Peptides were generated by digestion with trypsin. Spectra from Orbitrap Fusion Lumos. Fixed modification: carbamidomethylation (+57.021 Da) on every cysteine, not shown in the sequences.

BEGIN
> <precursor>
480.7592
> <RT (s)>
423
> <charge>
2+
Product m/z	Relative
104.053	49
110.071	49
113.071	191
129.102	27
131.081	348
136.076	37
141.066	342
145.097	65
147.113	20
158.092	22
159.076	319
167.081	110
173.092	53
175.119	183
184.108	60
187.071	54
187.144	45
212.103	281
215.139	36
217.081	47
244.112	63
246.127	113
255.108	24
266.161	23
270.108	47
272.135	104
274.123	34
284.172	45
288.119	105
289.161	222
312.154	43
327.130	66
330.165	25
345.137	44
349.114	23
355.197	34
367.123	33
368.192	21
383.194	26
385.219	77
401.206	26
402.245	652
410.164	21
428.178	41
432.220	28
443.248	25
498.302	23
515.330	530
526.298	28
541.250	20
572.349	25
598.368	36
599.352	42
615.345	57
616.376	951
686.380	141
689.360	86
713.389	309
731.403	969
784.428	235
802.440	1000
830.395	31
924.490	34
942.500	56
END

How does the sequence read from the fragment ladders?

The precursor ion (m/z 480.7592, charge 2+) has a neutral mass of 959.504 Da.

y-ion series, C-terminus onward, starting at 19.018 (water plus a proton):
y1 175.119: +156.101 = R
y2 289.161: +114.042 = N
y3 402.245: +113.084 = L/I
y4 515.330: +113.085 = L/I
y5 616.376: +101.046 = T
y6 731.403: +115.027 = D
y7 802.440: +71.037 = A
The gap from the last y ion to the whole peptide (MH+) is 158.07, which corresponds to a gap, perhaps A + S, or G + T

With a proton (1.007) as the starting point, the b ladder from the N-terminus reads:
b2 159.076: +158.069 = a gap, perhaps A + S, or G + T
b 345.137: +186.061 = a gap, perhaps W, or A + D, or E + G

Result: {158.069}ADTLLNR, incomplete where a mass is shown. L stands for leucine or isoleucine, which have the same mass.

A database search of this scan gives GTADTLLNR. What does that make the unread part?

GT weighs 158.069, for the gap of 158.069.
Calculated mass 959.504 Da; observed 959.504 Da.

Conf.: almost certain
Annotation: 131.081 (a2); 141.066 (b2-H2O); 145.097 (internal-TA-CO); 158.092 (y1-NH3); 159.076 (b2); 173.092 (internal-TA); 175.119 (y1); 187.071 (internal-AD); 187.144 (internal-TL-CO); 212.103 (b3-H2O); 215.139 (internal-TL); 217.081 (internal-DT); 270.108 (internal-TAD-H2O); 272.135 (y2-NH3); 288.119 (internal-TAD); 289.161 (y2); 312.154 (internal-DTL-H2O); 327.130 (b4-H2O); 330.165 (internal-DTL); 345.137 (b4); 385.219 (y3-NH3); 401.206 (internal-ADTL); 402.245 (y3); 428.178 (b5-H2O); 443.248 (internal-DTLL); 498.302 (y4-NH3); 515.330 (y4); 598.368 (y5-H2O); 599.352 (y5-NH3); 616.376 (y5); 713.389 (y6-H2O); 731.403 (y6); 784.428 (y7-H2O); 802.440 (y7)